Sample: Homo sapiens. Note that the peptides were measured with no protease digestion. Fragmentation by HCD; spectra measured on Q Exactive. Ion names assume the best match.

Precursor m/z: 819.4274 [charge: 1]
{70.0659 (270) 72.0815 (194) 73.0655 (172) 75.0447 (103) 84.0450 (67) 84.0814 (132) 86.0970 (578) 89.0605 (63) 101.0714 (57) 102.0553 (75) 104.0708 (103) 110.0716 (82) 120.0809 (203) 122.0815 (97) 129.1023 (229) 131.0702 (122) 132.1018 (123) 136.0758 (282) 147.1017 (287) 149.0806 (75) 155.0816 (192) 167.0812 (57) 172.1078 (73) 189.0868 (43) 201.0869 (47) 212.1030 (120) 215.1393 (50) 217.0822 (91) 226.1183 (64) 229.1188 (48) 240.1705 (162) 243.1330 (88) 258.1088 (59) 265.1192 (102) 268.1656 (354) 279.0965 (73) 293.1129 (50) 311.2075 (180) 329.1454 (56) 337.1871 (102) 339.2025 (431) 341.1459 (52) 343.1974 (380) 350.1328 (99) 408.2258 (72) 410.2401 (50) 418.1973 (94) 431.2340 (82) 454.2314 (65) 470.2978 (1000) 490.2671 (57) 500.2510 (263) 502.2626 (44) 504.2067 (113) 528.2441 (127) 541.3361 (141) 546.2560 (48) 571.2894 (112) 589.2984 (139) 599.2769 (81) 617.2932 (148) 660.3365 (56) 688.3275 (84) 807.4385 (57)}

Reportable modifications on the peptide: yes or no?
No reportable modification.

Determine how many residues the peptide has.
It contains 8 residues.

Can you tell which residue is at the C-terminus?
It is leucine or isoleucine (L/I).

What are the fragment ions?
70.0659 (imm(P)), 86.0970 (imm(L/I)), 132.1018 (y(1)), 136.0758 (imm(Y)), 226.1183 (int. APG), 268.1656 (int. PGI), 279.0965 (b(2)), 339.2025 (int. APGI), 341.1459 (int. DAPG), 350.1328 (b(3)), 470.2978 (y(5)), 504.2067 (b(5)), 541.3361 (y(6)), 589.2984 (a(6)), 599.2769 (b(6)-H2O), 617.2932 (b(6)), 660.3365 (a(7)), 688.3275 (b(7))

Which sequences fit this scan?
1. YDAPGIAL: secure, 99%

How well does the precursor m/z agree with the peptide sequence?
The mass error is +3.3 ppm, as the calculated m/z is 819.4247.

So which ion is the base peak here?
For m/z 470.2978, the assignment is y(5): the last 5 residues (PGIAL), charge 1+.

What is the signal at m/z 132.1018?
You are looking at y(1) at m/z 132.1018, which corresponds to the last residue (L), charge 1+.

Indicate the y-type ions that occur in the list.
y1, y5 and y6.